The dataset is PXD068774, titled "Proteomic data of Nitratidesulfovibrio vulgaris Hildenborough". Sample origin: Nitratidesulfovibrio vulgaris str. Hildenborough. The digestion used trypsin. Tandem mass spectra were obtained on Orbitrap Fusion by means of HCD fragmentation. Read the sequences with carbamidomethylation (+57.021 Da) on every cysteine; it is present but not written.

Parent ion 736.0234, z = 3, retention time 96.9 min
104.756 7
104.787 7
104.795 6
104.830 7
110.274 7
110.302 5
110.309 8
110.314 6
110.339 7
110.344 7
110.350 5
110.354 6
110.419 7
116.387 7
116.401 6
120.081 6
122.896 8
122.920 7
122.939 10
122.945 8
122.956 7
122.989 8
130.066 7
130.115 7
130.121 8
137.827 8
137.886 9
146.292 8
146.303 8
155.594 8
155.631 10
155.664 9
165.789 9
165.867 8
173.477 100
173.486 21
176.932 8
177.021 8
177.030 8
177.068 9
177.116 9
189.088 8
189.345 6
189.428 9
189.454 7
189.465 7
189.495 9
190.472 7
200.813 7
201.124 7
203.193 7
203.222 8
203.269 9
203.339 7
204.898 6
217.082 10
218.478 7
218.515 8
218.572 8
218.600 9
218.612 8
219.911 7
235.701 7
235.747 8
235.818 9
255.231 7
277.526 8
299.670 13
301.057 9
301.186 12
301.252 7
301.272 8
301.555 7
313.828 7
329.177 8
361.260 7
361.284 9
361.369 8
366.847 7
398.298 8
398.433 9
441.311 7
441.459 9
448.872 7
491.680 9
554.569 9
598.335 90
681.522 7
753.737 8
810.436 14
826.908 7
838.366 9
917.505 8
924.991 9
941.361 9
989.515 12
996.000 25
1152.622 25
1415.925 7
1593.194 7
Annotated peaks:
ion	m/z
y(6)	598.335
y(6)^2+	299.670
y(11)	1152.622
b(2) +SE	217.082
b(10)	941.361
a(2)	189.088
Call: SEGGDEGATHIPTGWIPGTPAR [0.60]